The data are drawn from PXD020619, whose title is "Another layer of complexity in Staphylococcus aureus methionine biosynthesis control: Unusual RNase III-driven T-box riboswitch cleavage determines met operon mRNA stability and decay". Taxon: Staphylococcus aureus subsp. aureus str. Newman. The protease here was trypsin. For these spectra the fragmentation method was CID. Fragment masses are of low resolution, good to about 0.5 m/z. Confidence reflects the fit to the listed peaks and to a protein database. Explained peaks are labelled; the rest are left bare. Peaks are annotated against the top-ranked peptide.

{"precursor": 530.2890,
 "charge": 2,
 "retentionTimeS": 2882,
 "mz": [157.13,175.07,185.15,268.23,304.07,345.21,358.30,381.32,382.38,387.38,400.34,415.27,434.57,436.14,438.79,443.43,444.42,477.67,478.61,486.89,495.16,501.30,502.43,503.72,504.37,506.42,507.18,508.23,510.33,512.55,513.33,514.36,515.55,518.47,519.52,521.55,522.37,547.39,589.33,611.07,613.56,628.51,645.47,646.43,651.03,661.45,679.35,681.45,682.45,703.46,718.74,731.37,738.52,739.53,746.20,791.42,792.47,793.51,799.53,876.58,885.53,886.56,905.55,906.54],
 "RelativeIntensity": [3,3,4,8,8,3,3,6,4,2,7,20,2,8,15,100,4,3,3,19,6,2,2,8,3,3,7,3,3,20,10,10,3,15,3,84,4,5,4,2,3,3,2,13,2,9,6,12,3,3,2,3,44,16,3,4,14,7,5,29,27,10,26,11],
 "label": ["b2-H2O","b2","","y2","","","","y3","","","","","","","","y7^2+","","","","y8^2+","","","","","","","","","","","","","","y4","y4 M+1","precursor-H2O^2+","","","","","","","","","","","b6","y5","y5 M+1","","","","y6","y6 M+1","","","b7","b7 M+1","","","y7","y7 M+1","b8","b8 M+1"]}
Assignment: SSFGYHIIK[Label:13C(6)15N(2)] (0.99)
Modifications: a heavy SILAC label on K9 | Elemental formula: C44[13C]6H74N10[15N]2O13 | Calculated monoisotopic mass: 1058.5640 Da | Bond coverage: 8 of 8 | Protein match: Foldase protein PrsA (prsA, A6QI23) | Position in protein: 234-242 | Precursor neutral mass: 1058.563 Da | Stretches of unproven order: none